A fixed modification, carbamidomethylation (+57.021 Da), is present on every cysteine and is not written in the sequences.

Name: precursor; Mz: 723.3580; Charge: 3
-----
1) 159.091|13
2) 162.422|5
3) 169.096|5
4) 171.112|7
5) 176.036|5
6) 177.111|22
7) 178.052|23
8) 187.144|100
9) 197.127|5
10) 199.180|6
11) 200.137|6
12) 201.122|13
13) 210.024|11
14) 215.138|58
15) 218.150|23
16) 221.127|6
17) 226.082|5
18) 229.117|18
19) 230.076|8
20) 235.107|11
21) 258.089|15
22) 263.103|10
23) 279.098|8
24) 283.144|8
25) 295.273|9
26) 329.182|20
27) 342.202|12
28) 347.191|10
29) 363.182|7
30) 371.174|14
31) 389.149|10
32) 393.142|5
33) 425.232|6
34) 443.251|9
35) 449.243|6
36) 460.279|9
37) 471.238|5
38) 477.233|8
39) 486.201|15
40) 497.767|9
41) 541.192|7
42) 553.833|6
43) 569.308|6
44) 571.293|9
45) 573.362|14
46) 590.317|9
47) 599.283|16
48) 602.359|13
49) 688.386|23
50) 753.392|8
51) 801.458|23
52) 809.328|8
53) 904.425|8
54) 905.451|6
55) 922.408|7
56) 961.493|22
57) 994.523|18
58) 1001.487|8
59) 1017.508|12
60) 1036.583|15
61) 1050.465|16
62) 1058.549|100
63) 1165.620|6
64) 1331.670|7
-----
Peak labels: y_2 +AK 218.150; y_3 +E 347.191; y_4 +I 460.279; y_5 +L 573.362; y_6 +D 688.386; y_7 +I 801.458; y_8 +C 961.493; y_9 +P 1058.549; b_2 +TL 215.138; b_4 +ID 443.251; b_5 +F 590.317; b_6 +Y 753.392; y_2-H2O 200.137; y_2-NH3 201.122; y_3-H2O 329.182; b_2-H2O 197.127; b_4-H2O 425.232; a_2 187.144; internal ID 229.117; internal DN 230.076; internal DF-CO 235.107; internal PC 258.089; internal DF 263.103; internal YD 279.098; internal LID 342.202; internal PCI 371.174; internal CID 389.149; internal YDN 393.142; internal PCID 486.201; internal DFYD 541.192; internal PCIDL 599.283
Proposed peptide: TLIDFYDNQPCIDLIEAK
Confidence in the match: 0.99
Mods: only the fixed ones
Elemental formula: C97H150N22O32S
Theoretical neutral mass: 2167.0507 Da
Precursor mass error: +0.7 ppm
Matched intensity: 67%
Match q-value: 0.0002
From protein: Unconventional myosin-Vb (Myo5b, P21271)
Protein positions: 486-503
Protein's organism: Mus musculus
Precursor neutral mass: 2167.052 Da

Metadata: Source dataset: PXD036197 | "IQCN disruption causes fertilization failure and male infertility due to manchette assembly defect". The sample was sourced from Mus musculus. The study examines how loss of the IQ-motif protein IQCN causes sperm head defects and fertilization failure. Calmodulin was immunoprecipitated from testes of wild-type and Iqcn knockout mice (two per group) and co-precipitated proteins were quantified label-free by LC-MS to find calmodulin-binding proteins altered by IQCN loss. The sample: strain: C57BL/6J; material: testis; time: 8 weeks of age; extract: calmodulin immunoprecipitation eluate. Digestion was done with trypsin. Acquisition was done on Q Exactive HF. Processing: isotope clusters collapsed and converted to charge 1; other peaks left as measured.